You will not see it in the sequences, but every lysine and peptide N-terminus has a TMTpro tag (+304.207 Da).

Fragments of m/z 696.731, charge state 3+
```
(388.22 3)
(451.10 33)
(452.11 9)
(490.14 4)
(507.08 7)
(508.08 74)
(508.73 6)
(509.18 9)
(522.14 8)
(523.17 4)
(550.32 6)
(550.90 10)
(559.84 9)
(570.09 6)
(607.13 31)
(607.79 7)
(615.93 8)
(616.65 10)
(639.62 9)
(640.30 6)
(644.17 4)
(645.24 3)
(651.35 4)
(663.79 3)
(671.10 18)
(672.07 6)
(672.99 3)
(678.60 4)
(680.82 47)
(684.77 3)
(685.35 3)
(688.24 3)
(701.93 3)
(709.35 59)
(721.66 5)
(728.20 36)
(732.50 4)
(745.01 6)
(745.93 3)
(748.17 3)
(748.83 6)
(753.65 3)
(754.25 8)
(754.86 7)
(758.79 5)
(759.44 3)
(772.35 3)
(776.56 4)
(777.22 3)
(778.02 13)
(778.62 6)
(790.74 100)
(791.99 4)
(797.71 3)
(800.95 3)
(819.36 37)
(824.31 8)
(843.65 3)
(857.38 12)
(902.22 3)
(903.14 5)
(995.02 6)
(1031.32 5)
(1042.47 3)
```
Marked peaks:
mz,ion
451.10,y1 +K
508.08,y2 +G
671.10,y3 +Y
728.20,y4 +G
857.38,y5 +E
644.17,y9 2+
688.24,b4
1031.32,b7 +LTE
559.84,b8 2+ +S
616.65,b9 2+ +L
680.82,b10 2+ +E
709.35,b11 2+ +G
790.74,b12 2+ +Y
819.36,b13 2+ +G
550.90,b8-H2O 2+
607.13,b9-H2O 2+
452.11,y1 M+1
672.07,y3 M+1
ID: AAIQLTESLEGYGK
Confidence: 99%
Chemical formula: C81[13C]14H156N18[15N]4O29 | Cleavages seen: 9 of 13

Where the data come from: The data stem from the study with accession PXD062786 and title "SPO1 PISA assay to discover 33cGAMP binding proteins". The sample derives from Bacillus phage SPO1. The study asks which proteins in Bacillus phage SPO1-infected cell lysate bind the bacterial immune signal 3′3′-cGAMP, as part of discovering the anti-CBASS protein Acb4. Lysates were incubated with buffer, 3′3′-cGAMP or 3′3′-cGG, heated across a temperature gradient, and the soluble proteins were compared by TMT-multiplexed proteome integral solubility alteration (PISA) proteomics. Recorded for this sample: material: phage-infected cell lysate; extract: soluble protein after heat treatment (PISA); multiplexed conditions: buffer control, 3′3′-cGAMP 200 µM, 3′3′-cGG 200 µM; heat gradient 48–58 °C. Digestion protease: trypsin. Fragmentation was carried out by CID, with Orbitrap Eclipse as the instrument. Expect fragment mass errors of up to 0.5 m/z.